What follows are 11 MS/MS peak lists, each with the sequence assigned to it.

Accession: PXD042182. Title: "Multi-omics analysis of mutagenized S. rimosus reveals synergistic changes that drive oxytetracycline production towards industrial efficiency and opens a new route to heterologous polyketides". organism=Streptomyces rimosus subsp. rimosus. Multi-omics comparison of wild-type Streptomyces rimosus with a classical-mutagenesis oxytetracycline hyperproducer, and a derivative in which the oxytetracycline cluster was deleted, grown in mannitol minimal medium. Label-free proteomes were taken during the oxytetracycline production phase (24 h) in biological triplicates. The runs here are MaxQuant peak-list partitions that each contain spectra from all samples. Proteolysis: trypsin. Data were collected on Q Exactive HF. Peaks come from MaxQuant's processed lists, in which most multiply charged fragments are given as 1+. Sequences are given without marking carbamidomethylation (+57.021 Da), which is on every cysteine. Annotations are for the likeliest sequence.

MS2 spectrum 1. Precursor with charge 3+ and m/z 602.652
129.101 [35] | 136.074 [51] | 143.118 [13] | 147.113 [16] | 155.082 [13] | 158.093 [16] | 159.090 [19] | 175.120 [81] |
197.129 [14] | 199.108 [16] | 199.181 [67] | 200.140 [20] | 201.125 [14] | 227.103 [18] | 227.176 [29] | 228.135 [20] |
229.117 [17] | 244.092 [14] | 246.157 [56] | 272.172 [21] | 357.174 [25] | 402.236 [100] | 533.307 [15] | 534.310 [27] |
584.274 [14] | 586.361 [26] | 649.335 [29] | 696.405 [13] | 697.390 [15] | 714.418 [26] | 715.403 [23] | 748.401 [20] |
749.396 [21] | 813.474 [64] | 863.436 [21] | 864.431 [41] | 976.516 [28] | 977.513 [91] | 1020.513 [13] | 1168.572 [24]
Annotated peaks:
- y4, 402.24
- immonium Y, 136.07
- y1-18, 129.10
- y6, 586.36
- y7, 714.42
- y1, 147.11
- y7-17, 697.39
- b2-18, 155.08
- y7-18, 696.41
Proposed peptides:
* ATNASSGAYGLVQALPGTK: 0.90
Mods: none
Protein match: Transglycosylase SLT domain protein (SRIMR7_14290, A0ABY3YZ50)
Precursor neutral mass: 1804.934 Da
Residues the ladder does not order: A1-V12, A14-L15, P16-T18

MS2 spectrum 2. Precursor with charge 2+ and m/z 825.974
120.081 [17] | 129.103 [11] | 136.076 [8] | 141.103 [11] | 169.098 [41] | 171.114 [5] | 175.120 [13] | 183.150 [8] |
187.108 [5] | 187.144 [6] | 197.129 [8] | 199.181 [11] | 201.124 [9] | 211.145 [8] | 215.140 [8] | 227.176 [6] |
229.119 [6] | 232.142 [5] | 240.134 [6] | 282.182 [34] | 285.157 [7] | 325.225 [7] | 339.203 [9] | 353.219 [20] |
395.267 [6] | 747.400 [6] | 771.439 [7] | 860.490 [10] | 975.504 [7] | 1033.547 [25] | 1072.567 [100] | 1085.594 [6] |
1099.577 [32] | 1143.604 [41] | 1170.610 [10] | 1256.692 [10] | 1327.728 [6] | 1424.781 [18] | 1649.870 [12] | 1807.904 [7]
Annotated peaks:
- y10, 1072.57
- y11, 1143.60
- int(PA), 169.10
- int(LPA), 282.18
- int(PAIA), 353.22
- y14, 1424.78
- y1, 175.12
- int(PA-28), 141.10
- a2, 199.18
- y12, 1256.69
- y8, 860.49
- int(SI), 201.12
- int(LP), 211.15
- int(LP-28), 183.15
- b4, 395.27
- y7, 747.40
- int(DL), 229.12
- b2, 227.18
- y13, 1327.73
Proposed peptides:
* LLPAIAPDLAEATSIR: 0.99
Mods: none
Protein match: Helicase IV (helD1, A0ABY3Z2D8)
Precursor neutral mass: 1649.933 Da
Residues the ladder does not order: P7-D8, A10-I15

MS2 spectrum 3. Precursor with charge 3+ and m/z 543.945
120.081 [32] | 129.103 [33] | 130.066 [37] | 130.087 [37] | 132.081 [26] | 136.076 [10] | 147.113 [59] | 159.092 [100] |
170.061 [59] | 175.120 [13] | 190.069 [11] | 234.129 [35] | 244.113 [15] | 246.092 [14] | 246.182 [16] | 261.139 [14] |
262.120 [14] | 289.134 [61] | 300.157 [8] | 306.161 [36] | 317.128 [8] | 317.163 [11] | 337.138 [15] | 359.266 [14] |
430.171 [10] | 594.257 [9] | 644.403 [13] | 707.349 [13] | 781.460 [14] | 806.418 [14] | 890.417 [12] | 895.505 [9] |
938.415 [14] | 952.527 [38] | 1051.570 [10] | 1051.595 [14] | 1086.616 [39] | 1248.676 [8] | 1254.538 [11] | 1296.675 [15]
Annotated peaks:
- immonium W, 159.09
- y1, 147.11
- y9, 952.53
- y1-17, 130.09
- a2, 306.16
- y1-18, 129.10
- immonium F, 120.08
- y2, 246.18
- y13, 1296.68
- int(FGG), 262.12
- y3, 359.27
- int(GGM), 246.09
- y10, 1051.60
- y7, 781.46
- y6, 644.40
- b12-17, 1254.54
- y8, 895.51
- int(ADL), 300.16
Proposed peptides:
* WFGGMVGNHVADLVK: 0.99
Mods: none
Protein match: F420-dependent glucose-6-phosphate dehydrogenase (fgd3, A0ABY3YWT6)
Precursor neutral mass: 1628.813 Da
Residues the ladder does not order: W1-F2, G3-M5, V10-D12

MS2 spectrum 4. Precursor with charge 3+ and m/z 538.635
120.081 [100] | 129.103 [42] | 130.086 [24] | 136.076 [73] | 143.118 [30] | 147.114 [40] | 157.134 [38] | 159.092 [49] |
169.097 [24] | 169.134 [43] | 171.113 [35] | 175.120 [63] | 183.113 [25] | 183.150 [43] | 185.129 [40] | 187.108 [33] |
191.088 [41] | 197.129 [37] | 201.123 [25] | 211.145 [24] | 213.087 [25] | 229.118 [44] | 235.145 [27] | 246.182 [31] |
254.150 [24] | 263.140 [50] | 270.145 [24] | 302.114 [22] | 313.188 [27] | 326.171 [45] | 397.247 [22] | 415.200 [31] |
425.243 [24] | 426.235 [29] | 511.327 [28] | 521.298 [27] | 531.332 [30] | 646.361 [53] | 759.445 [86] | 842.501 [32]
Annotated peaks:
- y6, 759.45
- y5, 646.36
- immonium W, 159.09
- y1-18, 129.10
- b2, 185.13
- y1, 147.11
- a2, 157.13
- int(IDW), 415.20
- y2, 246.18
- y4, 531.33
- int(AVAA), 313.19
- y1-17, 130.09
Proposed peptides:
* IAVAASGADVIDWVVK: 0.90
Mods: none
Protein match: Secreted protein (SRIMR7_41465, A0ABY3ZEQ9)
Precursor neutral mass: 1612.883 Da
Residues the ladder does not order: I1-A2, V3-V10, W13-V14

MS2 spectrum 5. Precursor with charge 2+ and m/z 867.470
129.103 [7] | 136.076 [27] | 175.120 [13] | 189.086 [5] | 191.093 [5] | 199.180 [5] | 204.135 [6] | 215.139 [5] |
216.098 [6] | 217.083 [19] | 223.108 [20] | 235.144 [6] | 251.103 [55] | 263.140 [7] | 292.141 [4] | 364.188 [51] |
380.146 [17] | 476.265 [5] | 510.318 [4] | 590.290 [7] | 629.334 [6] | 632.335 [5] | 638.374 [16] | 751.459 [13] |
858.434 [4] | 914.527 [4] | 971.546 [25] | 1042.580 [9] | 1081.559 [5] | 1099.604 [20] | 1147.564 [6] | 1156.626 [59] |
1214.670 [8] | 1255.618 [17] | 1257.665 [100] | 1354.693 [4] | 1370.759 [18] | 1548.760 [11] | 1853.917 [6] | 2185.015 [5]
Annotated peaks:
- y13, 1257.67
- y12, 1156.63
- b2, 251.10
- b3, 364.19
- immonium Y, 136.08
- y9, 971.55
- y11, 1099.60
- a2, 223.11
- y14, 1370.76
- y6, 638.37
- y1, 175.12
- y7, 751.46
- y10, 1042.58
- y13^2, 629.33
- int(TGG), 216.10
- int(IT), 215.14
- y8, 914.53
- y4, 510.32
Proposed peptides:
* SYLITGGAGYIGAHVVR: 0.99
Mods: none
Protein match: UDP-glucose 4-epimerase (galE3, A0ABY3Z6Q0)
Precursor neutral mass: 1732.925 Da
Residues the ladder does not order: S1-Y2, G12-A13, H14-V16

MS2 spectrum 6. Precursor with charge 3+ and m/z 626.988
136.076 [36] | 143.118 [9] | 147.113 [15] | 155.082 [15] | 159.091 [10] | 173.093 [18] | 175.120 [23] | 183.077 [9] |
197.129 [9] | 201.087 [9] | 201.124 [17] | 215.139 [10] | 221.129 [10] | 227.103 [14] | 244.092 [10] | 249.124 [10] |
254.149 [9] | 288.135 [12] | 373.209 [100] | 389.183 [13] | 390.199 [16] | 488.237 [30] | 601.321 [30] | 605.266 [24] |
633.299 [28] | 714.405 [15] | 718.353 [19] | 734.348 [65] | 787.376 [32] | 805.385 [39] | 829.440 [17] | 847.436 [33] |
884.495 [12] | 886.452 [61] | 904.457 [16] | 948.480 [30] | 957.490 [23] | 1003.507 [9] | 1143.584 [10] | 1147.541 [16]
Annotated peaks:
- y3, 373.21
- y8, 886.45
- b8-18, 805.39
- y5, 601.32
- y4, 488.24
- b6-18, 605.27
- y9, 957.49
- b7-18, 718.35
- a2, 173.09
- int(LS), 201.12
- y7, 829.44
- b12-18, 1147.54
- b9-18, 904.46
- y6, 714.41
- y1, 147.11
- int(PE), 227.10
- y11, 1143.58
- int(AGD), 244.09
- b2, 201.09
- b2-18, 183.08
Proposed peptides:
* EAVDAHLSVAGDLIDPEK: 0.99
Mods: none
Protein match: Acyl-CoA dehydrogenase (mmgC9, A0ABY3YX44)
Precursor neutral mass: 1877.942 Da
Residues the ladder does not order: E1-A2, V3-L7, S8-V9, P16-E17

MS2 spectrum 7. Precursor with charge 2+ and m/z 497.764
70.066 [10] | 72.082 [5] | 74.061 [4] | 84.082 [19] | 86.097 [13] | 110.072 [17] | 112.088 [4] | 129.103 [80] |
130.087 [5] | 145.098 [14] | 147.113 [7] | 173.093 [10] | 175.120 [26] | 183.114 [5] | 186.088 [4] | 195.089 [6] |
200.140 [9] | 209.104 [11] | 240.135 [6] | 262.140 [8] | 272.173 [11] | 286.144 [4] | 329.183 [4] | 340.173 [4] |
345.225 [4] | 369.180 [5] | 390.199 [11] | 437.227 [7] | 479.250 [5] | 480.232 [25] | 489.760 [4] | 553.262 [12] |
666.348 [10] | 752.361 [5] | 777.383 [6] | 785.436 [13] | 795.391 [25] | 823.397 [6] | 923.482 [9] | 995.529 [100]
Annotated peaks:
- y1-18, 129.10
- y7, 795.39
- immonium K-17, 84.08
- immonium L/I, 86.10
- y5, 553.26
- y4, 390.20
- y6, 666.35
- b2, 200.14
- y8, 923.48
- y2, 262.14
- y1, 147.11
- y7-18, 777.38
- y1-17, 130.09
- b2-17, 183.11
- b3, 329.18
Proposed peptides:
* AKELYGADK: 0.99
Mods: none
Protein match: Dihydrolipoyl dehydrogenase (pdhD, A0ABY3Z8M6)
Precursor neutral mass: 993.513 Da
Residues the ladder does not order: G6-A7

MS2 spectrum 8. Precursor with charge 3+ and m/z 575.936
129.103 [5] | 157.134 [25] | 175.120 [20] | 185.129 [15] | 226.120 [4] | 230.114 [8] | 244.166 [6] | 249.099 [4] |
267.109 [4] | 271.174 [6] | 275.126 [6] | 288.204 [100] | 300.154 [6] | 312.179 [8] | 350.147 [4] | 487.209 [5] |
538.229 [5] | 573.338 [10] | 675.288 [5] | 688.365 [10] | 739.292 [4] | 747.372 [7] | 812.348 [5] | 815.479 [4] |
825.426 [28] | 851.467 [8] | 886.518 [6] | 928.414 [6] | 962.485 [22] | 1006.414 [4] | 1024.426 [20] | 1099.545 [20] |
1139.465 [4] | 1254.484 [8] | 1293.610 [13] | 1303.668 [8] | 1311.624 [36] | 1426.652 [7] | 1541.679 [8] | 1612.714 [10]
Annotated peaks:
- y2, 288.20
- y11, 1311.62
- y7, 825.43
- a2, 157.13
- y8, 962.49
- y1, 175.12
- y9, 1099.55
- b2, 185.13
- y11-18, 1293.61
- y5, 573.34
- y6, 688.37
- y14, 1612.71
- y13, 1541.68
- y12, 1426.65
- y2-17, 271.17
- int(HH), 275.13
- b3, 300.15
- int(PDHH), 487.21
- int(PDH), 350.15
- int(PDHHHD), 739.29
Proposed peptides:
* LADDPDHHHDAVDIR: 0.99
Mods: none
Protein match: DUF177 domain-containing protein (SRIMR7_11270, A0ABY3YZK4)
Precursor neutral mass: 1724.786 Da
Residues the ladder does not order: P5-D6, A11-D13

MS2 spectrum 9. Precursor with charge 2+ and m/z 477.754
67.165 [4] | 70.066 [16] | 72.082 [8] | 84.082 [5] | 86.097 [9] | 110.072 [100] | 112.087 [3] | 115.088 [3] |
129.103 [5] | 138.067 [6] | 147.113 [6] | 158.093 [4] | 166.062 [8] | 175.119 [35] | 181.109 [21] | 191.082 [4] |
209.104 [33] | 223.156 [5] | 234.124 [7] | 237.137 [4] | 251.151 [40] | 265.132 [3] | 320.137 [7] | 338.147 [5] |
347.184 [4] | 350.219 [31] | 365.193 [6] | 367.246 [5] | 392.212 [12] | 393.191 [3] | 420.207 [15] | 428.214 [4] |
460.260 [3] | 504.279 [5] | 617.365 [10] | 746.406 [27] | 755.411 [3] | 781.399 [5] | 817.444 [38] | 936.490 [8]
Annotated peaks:
- immonium H, 110.07
- y7, 817.44
- y1, 175.12
- b2, 209.10
- y6, 746.41
- a2, 181.11
- y5, 617.37
- immonium L/I, 86.10
- b3-18, 320.14
- y6-17^2, 365.19
- y4, 504.28
- b3, 338.15
- y1-17, 158.09
- immonium R-17, 112.09
Proposed peptides:
* HAEILTDR: 0.99
Mods: none
Protein match: Bacterioferritin (bfr, A0ABY3Z9L6)
Precursor neutral mass: 953.493 Da
Residues the ladder does not order: L5-D7

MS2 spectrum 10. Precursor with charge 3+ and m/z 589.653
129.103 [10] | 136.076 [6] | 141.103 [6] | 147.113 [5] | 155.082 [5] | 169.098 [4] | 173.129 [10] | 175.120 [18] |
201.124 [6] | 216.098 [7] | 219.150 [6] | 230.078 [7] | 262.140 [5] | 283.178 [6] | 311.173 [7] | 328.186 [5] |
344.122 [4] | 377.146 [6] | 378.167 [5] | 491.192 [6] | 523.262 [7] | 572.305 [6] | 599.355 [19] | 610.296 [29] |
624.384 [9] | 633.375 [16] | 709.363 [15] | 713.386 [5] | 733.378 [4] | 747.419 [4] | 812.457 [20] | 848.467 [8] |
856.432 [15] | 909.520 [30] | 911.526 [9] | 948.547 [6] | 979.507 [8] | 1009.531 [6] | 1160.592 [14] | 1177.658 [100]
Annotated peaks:
- y5, 610.30
- b8, 812.46
- y1, 175.12
- y7, 856.43
- y6, 709.36
- a2, 173.13
- b9, 911.53
- y4, 523.26
- int(GKP), 283.18
- immonium Y, 136.08
- b2, 201.12
- b7, 713.39
Proposed peptides:
* LSGKPETVVFVSYANR: 0.99
Mods: none
Protein match: Linear gramicidin synthase subunit B (lgrB1, A0ABY3YSQ8)
Precursor neutral mass: 1765.937 Da
Residues the ladder does not order: L1-S2, G3-T7, Y13-N15

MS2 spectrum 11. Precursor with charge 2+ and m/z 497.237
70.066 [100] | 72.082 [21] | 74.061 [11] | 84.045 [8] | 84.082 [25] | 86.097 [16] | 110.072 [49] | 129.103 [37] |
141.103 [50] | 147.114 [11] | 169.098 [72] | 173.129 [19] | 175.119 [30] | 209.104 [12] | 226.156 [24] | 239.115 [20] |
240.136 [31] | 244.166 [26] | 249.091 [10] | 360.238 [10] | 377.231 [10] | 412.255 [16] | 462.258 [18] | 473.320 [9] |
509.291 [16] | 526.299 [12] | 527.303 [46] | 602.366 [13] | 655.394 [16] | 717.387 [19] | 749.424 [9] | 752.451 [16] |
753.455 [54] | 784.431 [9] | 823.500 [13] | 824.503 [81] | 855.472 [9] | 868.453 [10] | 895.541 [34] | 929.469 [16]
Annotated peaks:
- y1, 175.12
- immonium K-17, 84.08
- y6, 717.39
- immonium L/I, 86.10
- y5, 602.37
- a2, 249.09
- y3, 360.24
- y4, 473.32
- immonium E-18, 84.05
Proposed peptides:
* M(ox)EDELGKR: 0.90
Mods: oxidation on M1
Protein match: Chaperone protein ClpB (clpB, A0ABY3Z426)
Precursor neutral mass: 992.459 Da
Residues the ladder does not order: M1-E2, G6-K7